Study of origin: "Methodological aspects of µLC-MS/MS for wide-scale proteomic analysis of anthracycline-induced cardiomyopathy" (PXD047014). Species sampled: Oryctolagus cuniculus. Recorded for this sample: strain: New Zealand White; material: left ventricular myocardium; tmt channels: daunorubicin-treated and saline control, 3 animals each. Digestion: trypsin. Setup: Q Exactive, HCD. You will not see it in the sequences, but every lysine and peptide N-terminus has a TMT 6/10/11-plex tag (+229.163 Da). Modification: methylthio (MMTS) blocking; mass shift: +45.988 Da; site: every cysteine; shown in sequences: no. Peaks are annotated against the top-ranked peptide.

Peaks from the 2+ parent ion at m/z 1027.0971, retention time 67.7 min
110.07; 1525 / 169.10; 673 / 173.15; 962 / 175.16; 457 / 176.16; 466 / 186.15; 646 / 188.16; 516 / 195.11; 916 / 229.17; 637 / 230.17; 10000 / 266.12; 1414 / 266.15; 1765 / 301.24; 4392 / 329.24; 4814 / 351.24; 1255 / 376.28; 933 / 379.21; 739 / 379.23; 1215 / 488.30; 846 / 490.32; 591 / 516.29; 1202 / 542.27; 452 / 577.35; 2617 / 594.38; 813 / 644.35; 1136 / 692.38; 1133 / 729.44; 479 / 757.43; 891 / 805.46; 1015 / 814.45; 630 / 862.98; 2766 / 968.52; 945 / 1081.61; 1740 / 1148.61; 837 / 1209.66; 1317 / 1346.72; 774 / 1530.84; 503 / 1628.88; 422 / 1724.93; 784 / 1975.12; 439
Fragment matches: 376.28 -> y1 | 490.32 -> y2 | 577.35 -> y3 | 692.38 -> y4 | 805.46 -> y5 | 968.52 -> y6 | 1081.61 -> y7 | 1209.66 -> y8 | 1346.72 -> y9 | 1530.84 -> y11 | 814.45 -> y12++ | 862.98 -> y13++ | 329.24 -> b1 | 594.38 -> b4 | 301.24 -> a1 | 169.10 -> internal-PA | 195.11 -> internal-PP | 266.12 -> internal-HQ | 266.15 -> internal-PPA | 379.21 -> internal-IHQ | 379.23 -> internal-PPAI | 516.29 -> internal-PPAIH | 542.27 -> internal-HQLY | 644.35 -> internal-PPAIHQ | 110.07 -> immonium H | 230.17 -> whole tag
Proposed peptides:
1. VPPAIHQLYLDSNK (prob. 99%)
Modified residues: only the fixed ones | Calculated mass: 2052.1774 Da | Intensity explained: 83% | Backbone bonds with an ion: 13 of 13 | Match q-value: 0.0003 | Protein match: Proline and arginine rich end leucine rich repeat protein (PRELP, G1SXR1) | Taxon: Oryctolagus cuniculus | Measured neutral mass: 2052.180 Da